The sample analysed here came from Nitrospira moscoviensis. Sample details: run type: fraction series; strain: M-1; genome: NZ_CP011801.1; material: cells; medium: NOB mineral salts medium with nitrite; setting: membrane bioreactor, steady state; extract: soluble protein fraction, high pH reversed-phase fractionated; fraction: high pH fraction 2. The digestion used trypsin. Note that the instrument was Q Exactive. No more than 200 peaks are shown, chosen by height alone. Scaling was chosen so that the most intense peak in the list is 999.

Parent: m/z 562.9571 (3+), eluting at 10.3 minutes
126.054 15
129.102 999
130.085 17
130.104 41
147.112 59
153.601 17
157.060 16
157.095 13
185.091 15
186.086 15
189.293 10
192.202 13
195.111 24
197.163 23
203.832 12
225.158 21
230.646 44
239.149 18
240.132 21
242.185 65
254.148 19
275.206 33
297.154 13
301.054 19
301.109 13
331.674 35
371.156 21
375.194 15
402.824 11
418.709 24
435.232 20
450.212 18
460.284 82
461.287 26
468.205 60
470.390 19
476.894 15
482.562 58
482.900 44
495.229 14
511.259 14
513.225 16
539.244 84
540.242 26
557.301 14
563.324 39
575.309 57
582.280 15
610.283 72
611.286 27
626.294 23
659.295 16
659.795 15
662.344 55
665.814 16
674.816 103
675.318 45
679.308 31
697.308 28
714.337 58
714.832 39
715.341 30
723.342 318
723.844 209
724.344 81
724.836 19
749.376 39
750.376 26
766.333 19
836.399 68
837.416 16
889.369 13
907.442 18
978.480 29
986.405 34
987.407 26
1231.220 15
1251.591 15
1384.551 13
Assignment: LKPPSGEAASSSN[Deamidated]GQKK
Reliability: 99%
Other contenders: -
Formula: C70H119N21O27
Calculated monoisotopic mass: 1685.8584 Da
Precursor mass error: -5.3 ppm
Backbone bonds with an ion: 12 of 16
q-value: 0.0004
Source protein: Putative regulatory protein FmdB zinc ribbon domain-containing protein (NITMOv2_2050, A0A0K2GD03)
Position in protein: 61-77
Protein's organism: Nitrospira moscoviensis
Measured neutral mass: 1685.849 Da
Assigned peaks: 147.112 [y1], 275.206 [y2], 460.284 [y4], 230.646 [y4(2+)], 575.309 [y5], 662.344 [y6], 331.674 [y6(2+)], 749.376 [y7], 375.194 [y7(2+)], 836.399 [y8], 418.709 [y8(2+)], 907.442 [y9], 978.480 [y10], 626.294 [y13(2+)], 674.816 [y14(2+)], 450.212 [y14(3+)], 723.342 [y15(2+)], 482.562 [y15(3+)], 242.185 [b2], 129.102 [y1-18], 130.085 [y1-17], 665.814 [y14-18(2+)], 714.337 [y15-18(2+)], 225.158 [b2-17], 371.156 [internal-PSGE], 468.205 [internal-PPSGE], 513.225 [internal-PSGEAA], 539.244 [internal-PPSGEA], 130.104 [y1-18 iso1], 461.287 [y4 iso1], 482.900 [y15(3+) iso1], 540.242 [internal-PPSGEA iso1], 675.318 [y14(2+) iso1], 714.832 [y15-18(2+) iso1], 723.844 [y15(2+) iso1], 724.344 [y15(2+) iso2], 750.376 [y7 iso1]